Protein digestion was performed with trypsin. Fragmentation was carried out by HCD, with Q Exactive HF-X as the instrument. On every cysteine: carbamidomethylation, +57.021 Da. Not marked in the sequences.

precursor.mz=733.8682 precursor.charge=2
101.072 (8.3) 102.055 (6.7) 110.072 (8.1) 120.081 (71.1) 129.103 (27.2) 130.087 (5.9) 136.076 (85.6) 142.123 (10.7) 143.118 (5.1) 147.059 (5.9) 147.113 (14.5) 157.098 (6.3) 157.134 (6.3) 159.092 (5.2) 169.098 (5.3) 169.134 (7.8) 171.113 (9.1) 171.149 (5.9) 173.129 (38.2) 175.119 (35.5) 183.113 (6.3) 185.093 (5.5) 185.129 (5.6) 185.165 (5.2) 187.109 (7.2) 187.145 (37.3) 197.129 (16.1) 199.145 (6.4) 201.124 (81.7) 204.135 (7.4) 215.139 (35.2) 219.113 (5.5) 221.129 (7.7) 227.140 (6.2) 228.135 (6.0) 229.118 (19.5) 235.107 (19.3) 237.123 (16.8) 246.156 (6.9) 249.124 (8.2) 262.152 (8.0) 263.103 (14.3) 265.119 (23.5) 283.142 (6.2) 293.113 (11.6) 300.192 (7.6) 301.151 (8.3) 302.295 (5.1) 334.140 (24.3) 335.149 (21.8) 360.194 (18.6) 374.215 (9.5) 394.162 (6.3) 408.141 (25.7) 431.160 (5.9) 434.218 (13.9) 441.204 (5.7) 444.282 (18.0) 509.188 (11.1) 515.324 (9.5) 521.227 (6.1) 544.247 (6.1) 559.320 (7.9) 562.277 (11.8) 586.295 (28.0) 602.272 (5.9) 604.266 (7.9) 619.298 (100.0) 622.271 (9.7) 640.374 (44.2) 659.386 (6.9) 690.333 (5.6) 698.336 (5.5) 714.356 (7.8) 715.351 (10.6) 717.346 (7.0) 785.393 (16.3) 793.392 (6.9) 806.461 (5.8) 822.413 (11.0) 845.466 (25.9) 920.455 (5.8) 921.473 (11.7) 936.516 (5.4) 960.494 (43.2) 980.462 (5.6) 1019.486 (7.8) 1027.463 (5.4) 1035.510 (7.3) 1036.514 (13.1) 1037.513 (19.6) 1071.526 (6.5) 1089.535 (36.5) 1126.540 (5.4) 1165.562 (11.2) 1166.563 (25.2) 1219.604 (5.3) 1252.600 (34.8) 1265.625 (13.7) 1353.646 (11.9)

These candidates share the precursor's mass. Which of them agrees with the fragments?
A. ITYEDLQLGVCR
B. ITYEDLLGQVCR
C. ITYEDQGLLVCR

The peptide is ITYEDLLGQVCR (B). In terms of matched b and y ions, the counts are 10 for A, 12 for B and 10 for C.

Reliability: 0.99
Explained peaks:
* 101.072 = imm. Q
* 102.055 = imm. E
* 136.076 = imm. Y
* 175.119 = y1
* 187.145 = a2
* 197.129 = b2-H2O
* 215.139 = b2
* 335.149 = y2
* 360.194 = b3-H2O
* 394.162 = internal TYE
* 408.141 = internal YED
* 434.218 = y3
* 509.188 = internal TYED
* 521.227 = internal YEDL
* 562.277 = y4
* 602.272 = y5-NH3
* 604.266 = b5-H2O
* 619.298 = y5
* 622.271 = b5
* 715.351 = y6-NH3
* 717.346 = b6-H2O
* 845.466 = y7
* 960.494 = y8
* 1071.526 = y9-H2O
* 1089.535 = y9
* 1252.600 = y10
* 1353.646 = y11
Likely also present: M(ox)LVGM(ox)VDTVFADVAQPDQAR (3+, m/z 732.35): y2 246.156, y3 374.215, y5 586.295, y6 714.356, y7 785.393